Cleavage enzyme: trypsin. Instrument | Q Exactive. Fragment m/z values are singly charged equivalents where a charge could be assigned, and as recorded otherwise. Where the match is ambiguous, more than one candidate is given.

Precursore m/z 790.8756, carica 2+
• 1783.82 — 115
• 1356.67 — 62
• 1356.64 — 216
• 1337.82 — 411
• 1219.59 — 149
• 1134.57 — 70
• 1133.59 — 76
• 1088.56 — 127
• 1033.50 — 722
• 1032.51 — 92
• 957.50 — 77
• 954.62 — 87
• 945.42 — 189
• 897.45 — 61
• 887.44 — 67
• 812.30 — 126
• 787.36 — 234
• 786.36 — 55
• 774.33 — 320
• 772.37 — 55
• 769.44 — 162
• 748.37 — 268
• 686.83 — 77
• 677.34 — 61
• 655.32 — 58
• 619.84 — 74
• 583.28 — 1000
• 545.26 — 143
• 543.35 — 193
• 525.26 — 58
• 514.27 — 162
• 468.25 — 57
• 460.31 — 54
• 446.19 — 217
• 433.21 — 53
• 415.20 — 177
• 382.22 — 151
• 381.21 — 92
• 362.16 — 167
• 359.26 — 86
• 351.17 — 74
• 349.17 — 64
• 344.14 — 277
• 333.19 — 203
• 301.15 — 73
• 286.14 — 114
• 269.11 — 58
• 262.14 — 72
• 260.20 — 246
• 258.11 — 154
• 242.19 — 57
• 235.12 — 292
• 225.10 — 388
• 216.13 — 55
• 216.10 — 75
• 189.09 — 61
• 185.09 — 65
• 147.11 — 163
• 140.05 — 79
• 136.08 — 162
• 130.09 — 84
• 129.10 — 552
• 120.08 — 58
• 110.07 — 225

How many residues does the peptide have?
The peptide is 14 residues long.

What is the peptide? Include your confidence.
SHHMMGMPEPSVLK
Confidence: confident

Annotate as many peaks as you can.
- immonium H, 110.07
- y1-H2O+, 129.10
- y1-NH3+, 130.09
- y1+, 147.11
- b2+, 225.10
- y2-H2O+, 242.19
- y2+, 260.20
- b3-H2O+, 344.14
- y3+, 359.26
- b3+, 362.16
- y5+, 543.35
- y7+, 769.44
- b7+, 812.30
- y9+, 957.50
- y10+, 1088.56
- y11+, 1219.59
- y12+, 1356.64

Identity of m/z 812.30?
mz=812.30; ion=b7+; description=the first 7 residues (SHHMMGM), charge 1+